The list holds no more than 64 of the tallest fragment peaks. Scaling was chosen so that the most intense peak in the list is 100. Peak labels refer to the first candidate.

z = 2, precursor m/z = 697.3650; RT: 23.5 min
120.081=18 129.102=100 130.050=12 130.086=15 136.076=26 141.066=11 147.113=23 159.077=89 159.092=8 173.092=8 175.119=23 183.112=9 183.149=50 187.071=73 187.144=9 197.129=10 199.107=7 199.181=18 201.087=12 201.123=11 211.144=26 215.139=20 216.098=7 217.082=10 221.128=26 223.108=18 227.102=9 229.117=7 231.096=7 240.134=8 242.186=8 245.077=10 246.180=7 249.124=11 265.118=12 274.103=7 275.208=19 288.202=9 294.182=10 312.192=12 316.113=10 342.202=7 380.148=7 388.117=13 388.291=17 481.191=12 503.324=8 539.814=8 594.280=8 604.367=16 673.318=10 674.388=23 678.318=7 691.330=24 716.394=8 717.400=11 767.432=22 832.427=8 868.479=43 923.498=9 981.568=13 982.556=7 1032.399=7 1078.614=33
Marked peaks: {"129.102": "y1-18", "130.086": "y1-17", "136.076": "immonium Y", "147.113": "y1", "159.077": "a2", "187.071": "b2", "275.208": "y2", "294.182": "int. PLT-18", "312.192": "int. PLT", "316.113": "b3", "380.148": "int. YTD", "388.291": "y3", "481.191": "int. TYTD", "503.324": "y4", "539.814": "y9^2", "604.367": "y5", "691.330": "int. PLTYTD", "767.432": "y6", "868.479": "y7", "981.568": "y8", "1078.614": "y9"}
Candidates:
#1 DAEPLTYTDIKK (99%)
PTMs: none
Calculated monoisotopic mass: 1392.7137 Da
Error: +1.3 ppm
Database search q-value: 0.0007
Neutral mass: 1392.715 Da
Stretches of unproven order: D1-A2

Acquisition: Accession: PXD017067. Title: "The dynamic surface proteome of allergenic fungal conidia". Conditions of this sample: organism: Alternaria alternata; material: resting conidia. Proteolysis was carried out with trypsin. Which instrument? Q Exactive.